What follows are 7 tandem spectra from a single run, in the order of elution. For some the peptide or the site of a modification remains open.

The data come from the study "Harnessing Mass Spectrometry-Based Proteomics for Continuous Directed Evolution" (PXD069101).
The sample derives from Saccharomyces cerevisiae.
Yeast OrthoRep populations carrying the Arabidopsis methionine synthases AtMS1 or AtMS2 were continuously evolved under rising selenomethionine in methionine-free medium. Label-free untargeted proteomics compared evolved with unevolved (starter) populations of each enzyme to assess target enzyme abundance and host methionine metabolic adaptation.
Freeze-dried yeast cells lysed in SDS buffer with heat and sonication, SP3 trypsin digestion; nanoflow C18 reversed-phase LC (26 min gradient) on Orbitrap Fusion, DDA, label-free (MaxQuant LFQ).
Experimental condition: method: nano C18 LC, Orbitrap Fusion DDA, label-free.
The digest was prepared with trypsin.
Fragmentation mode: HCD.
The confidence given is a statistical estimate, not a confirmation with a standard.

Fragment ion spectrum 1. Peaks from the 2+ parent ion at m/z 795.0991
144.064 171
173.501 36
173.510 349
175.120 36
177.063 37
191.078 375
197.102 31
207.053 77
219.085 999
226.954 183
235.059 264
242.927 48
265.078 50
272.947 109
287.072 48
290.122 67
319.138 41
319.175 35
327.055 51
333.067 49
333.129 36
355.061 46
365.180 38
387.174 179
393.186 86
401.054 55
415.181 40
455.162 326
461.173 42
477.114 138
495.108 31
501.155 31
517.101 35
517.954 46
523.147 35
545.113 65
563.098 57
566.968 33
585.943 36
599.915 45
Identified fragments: none made
Rank 1: none found

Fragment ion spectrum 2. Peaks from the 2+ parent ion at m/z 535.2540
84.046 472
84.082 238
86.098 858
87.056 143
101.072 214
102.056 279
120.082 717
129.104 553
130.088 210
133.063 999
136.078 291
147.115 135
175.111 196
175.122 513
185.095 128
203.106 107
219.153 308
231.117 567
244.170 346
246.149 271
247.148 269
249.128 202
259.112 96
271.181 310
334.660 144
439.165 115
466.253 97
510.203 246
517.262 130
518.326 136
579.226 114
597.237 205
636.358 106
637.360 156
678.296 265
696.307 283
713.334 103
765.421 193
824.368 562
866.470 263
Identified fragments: none made
Rank 1: none found

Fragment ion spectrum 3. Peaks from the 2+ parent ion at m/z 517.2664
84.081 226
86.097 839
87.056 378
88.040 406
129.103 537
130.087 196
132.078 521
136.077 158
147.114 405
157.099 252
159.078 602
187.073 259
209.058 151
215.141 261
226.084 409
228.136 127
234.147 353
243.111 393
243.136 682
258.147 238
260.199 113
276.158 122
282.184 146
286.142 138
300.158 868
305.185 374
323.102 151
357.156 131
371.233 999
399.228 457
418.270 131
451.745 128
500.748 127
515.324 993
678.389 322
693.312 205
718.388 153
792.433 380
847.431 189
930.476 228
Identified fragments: 147.114 y1, 276.158 y2, 371.233 b3, 129.103 y1-H2O, 130.087 y1-NH3, 258.147 y2-H2O, 84.081 Imm-K-NH3, 87.056 Imm-N
Rank 1: KKNEEEEK
Confidence: very low
Also possible: NLLEDSTNK, very low

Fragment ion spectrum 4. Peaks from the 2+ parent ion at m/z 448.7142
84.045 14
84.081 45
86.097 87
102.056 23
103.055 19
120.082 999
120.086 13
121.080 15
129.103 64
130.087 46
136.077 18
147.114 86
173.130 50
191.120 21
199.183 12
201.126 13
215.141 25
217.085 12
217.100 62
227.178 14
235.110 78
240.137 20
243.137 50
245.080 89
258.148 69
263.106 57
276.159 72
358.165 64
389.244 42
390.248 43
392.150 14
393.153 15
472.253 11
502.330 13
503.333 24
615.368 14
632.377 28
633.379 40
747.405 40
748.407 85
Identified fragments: none made
Rank 1: unknown

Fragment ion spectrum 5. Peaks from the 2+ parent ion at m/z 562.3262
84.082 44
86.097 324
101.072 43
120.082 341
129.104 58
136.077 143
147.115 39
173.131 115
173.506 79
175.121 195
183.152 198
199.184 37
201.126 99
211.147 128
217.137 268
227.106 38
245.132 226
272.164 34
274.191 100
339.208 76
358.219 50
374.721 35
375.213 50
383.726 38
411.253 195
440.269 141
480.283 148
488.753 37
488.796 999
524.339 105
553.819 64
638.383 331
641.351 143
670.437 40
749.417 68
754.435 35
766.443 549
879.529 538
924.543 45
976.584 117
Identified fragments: none made
Rank 1: unassigned

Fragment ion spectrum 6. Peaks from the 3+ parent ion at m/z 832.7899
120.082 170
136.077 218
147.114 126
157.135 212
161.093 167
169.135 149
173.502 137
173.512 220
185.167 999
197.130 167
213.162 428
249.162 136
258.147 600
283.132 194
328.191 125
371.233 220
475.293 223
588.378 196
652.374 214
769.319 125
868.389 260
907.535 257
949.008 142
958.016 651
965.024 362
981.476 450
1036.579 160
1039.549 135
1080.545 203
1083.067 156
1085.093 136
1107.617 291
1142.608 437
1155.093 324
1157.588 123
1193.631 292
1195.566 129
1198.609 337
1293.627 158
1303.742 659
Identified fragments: none made
Rank 1: unidentified

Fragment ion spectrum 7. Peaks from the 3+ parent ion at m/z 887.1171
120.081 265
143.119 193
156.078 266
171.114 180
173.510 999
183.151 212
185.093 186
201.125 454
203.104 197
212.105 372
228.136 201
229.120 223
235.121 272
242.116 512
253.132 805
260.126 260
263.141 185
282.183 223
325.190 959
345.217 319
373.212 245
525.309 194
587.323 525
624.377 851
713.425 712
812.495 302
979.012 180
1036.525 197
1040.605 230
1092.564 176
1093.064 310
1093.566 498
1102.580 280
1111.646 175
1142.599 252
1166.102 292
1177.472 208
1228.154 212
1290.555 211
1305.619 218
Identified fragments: none made
Rank 1: none found